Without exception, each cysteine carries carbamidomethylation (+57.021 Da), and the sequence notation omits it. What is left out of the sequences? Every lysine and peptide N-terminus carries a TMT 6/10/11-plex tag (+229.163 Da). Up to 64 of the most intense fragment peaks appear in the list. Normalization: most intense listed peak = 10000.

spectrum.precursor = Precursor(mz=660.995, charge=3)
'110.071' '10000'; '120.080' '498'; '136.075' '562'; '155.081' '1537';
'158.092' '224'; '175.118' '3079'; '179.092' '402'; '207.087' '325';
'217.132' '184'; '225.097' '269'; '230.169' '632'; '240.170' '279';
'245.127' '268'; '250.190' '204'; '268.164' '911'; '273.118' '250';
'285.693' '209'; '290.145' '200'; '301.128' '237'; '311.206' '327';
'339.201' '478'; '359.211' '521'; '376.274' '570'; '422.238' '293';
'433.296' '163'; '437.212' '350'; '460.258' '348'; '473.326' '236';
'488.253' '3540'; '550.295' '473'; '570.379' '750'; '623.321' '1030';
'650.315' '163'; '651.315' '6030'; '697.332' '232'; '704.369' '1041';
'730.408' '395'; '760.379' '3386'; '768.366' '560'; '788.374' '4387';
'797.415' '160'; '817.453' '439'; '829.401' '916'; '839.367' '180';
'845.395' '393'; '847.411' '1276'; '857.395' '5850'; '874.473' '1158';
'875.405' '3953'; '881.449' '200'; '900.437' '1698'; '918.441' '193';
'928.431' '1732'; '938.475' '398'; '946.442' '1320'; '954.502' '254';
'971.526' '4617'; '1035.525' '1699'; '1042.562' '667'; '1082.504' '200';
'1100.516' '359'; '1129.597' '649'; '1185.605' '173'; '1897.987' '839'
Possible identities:
  EEYHSAPGLAM(+15.99)LFDR | 99%
Modified residues: oxidation on M11
Matched intensity: 88%
Backbone bonds with an ion: 14 of 14
Source protein: EF-hand domain-containing protein (NEMVEDRAFT_v1g247152, A7SSK5)
Location: 11-25
Protein's organism: Nematostella vectensis
Observed mass: 1979.963 Da
Peak assignments: 110.071 (imm. H); 120.080 (imm. F); 136.075 (imm. Y); 155.081 (int. PG); 158.092 (y1-NH3); 175.118 (y1); 207.087 (int. HS-H2O); 225.097 (int. HS); 230.169 (intact tag); 268.164 (int. PGL); 273.118 (y2-NH3); 290.145 (y2); 301.128 (int. YH); 339.201 (int. APGL); 359.211 (b1); 437.212 (y3); 460.258 (a2); 488.253 (b2); 550.295 (y4); 623.321 (a3); 651.315 (b3); 697.332 (y5); 704.369 (y6-CH4SO); 760.379 (a4); 768.366 (y6); 788.374 (b4); 817.453 (y7-CH4SO); 847.411 (a5); 857.395 (b5-H2O); 874.473 (y8-CH4SO); 875.405 (b5); 881.449 (y7); 918.441 (a6); 928.431 (b6-H2O); 938.475 (y8); 946.442 (b6); 971.526 (y9-CH4SO); 1035.525 (y9); 1042.562 (y10-CH4SO); 1082.504 (b8-H2O); 1100.516 (b8); 1129.597 (y11-CH4SO)

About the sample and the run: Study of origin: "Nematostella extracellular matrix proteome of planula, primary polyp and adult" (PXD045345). Material from Nematostella vectensis was analysed. Conditions of this sample: material: decellularized mesoglea (extracellular matrix). Proteins were proteolysed with trypsin. Instrument of acquisition: Q Exactive.